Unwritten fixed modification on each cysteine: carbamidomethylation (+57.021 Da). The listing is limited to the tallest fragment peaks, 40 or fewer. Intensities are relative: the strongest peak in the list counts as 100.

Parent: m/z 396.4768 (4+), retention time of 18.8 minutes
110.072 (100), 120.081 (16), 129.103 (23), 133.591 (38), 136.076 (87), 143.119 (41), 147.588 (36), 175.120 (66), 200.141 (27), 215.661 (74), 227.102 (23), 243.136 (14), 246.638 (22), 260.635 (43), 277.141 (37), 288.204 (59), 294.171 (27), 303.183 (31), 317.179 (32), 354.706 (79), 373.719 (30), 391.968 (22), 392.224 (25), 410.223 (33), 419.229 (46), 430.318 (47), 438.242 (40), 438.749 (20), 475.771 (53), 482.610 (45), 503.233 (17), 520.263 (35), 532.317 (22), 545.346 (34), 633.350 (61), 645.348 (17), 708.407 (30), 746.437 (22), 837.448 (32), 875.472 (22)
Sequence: HRPELIEYDK[+14.0157]LR, 0.90
PTMs: methylation on K10; Molecular formula: C71H115N21O20; Calculated monoisotopic mass: 1581.8627 Da; Share of listed intensity explained: 85%; Cleavages seen: 10 of 11; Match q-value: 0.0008; Order taken from the database: P3-E4
Explained peaks: 110.07 is H immonium, 136.08 is Y immonium, 147.59 is b2++, 175.12 is y1, 215.66 is y3++, 227.10 is internal PE, 243.14 is internal EL, 260.64 is b4++, 277.14 is b2-NH3, 288.20 is y2, 294.17 is b2, 317.18 is b5++, 354.71 is y5++, 373.72 is b6++, 391.97 is p-H2O++++, 392.22 is p-NH3++++, 410.22 is y6-H2O++, 419.23 is y6++, 430.32 is y3, 438.24 is b7++, 475.77 is y7++, 482.61 is y11+++, 503.23 is b4-NH3, 520.26 is b4, 532.32 is y8++, 545.35 is y4, 633.35 is b5, 708.41 is y5, 746.44 is b6, 837.45 is y6, 875.47 is b7

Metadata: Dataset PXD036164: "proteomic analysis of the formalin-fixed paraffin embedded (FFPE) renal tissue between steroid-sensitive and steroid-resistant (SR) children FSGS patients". The sample comes from Homo sapiens. Recorded for this sample: material: kidney biopsy, formalin-fixed paraffin-embedded; clinical group: focal segmental glomerulosclerosis (children). Digestion of the proteins employed trypsin. The spectra come from Q Exactive HF, and fragmentation was by HCD.